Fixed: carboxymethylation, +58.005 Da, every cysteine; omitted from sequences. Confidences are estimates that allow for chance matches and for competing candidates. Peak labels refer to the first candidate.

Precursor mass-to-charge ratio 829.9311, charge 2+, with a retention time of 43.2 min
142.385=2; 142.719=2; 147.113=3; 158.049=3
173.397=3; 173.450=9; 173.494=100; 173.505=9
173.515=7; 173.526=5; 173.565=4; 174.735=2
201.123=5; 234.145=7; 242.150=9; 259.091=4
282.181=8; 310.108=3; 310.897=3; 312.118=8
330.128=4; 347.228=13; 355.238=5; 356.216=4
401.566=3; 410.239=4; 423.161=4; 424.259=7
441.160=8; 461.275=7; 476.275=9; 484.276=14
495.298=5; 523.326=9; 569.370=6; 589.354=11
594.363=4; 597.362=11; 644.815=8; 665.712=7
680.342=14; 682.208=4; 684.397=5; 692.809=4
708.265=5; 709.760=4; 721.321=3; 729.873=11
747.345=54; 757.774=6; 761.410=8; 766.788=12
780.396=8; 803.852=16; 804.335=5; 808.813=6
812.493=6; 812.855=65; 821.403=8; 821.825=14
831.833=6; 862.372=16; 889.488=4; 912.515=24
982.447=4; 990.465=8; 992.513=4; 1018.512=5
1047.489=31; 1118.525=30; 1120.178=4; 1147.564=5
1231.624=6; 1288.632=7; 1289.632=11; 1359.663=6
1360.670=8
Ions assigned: 423.161 [y3 +CSR], 747.345 [y6 +PVQ], 862.372 [y7 +D], 990.465 [y8 +K], 1047.489 [y9 +G], 1118.525 [y10 +A], 1288.632 [y12 +GL], 644.815 [y12++], 1359.663 [y13 +A], 680.342 [y13++], 729.873 [y14++ +V], 780.396 [y15++ +T], 201.123 [b2 +VT], 912.515 [b10], 282.181 [b3-H2O], 410.239 [b5-H2O], 523.326 [b6-H2O], 594.363 [b7-H2O], 242.150 [int AGL], 1289.632 [y12 M+1], 1360.670 [y13 M+1]
Candidate sequences: {"VTVAGLAGKDPVQCSR": "almost certain"}
Precursor mass error: +1.1 ppm; Share of listed intensity explained: 36%; Protein: Parkinson disease protein 7 homolog (PARK7, Q0R678); Location: 33-48

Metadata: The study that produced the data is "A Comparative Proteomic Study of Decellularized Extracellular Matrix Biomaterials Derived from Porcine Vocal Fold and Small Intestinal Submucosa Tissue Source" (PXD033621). Sample origin: Sus scrofa. The sample: material: vocal fold; treatment: native (not decellularized). Peptides were generated by digestion with trypsin. Mass spectrometer used: Orbitrap Fusion.